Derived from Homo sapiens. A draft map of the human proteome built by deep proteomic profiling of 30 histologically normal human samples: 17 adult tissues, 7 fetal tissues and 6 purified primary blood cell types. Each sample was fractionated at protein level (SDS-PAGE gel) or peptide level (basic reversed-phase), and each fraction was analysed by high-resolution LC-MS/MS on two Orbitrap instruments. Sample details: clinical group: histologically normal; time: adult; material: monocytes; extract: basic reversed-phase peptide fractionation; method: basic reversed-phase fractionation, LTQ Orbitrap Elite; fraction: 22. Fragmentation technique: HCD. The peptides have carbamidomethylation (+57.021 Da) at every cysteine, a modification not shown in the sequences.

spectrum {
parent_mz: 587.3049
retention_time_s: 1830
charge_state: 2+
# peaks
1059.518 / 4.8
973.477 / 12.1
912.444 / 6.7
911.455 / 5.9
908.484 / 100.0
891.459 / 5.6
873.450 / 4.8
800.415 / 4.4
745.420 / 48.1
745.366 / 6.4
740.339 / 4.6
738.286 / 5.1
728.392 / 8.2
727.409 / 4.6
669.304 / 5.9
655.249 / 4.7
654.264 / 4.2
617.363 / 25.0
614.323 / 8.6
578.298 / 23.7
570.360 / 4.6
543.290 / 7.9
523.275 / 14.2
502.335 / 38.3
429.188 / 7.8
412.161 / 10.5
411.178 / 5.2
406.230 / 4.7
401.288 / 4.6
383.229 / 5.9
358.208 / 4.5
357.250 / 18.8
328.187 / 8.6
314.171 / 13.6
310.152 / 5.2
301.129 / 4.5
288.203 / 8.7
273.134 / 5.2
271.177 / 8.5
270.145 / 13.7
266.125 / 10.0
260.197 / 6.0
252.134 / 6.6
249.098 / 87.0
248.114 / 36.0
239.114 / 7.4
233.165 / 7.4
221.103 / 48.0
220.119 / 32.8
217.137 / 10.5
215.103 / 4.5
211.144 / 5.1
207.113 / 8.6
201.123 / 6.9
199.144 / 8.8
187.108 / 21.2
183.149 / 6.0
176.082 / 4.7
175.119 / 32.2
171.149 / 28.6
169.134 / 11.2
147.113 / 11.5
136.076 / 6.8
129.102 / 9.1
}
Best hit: QHYQDTLIR
Posterior probability: 0.99
Other contenders: none
Modified residues: none
Elemental formula: C51H80N16O16
Bonds covered: 8 of 8
Organism: Homo sapiens
Order not shown by the fragments: none
Interpreted peaks:
imm(Y) 136.076
y1 175.119
b2-H2O 248.114
b2-NH3 249.098
b2 266.125
y2-NH3 271.177
internal-HY-CO 273.134
y2 288.203
internal-HY 301.129
y3 401.288
b3-H2O 411.178
b3-NH3 412.161
b3 429.188
y4 502.335
y8++ 523.275
p-H2O++ 578.298
y5 617.363
b5-H2O 654.264
b5-NH3 655.249
y6-H2O 727.409
y6-NH3 728.392
y6 745.420
y7-NH3 891.459
y7 908.484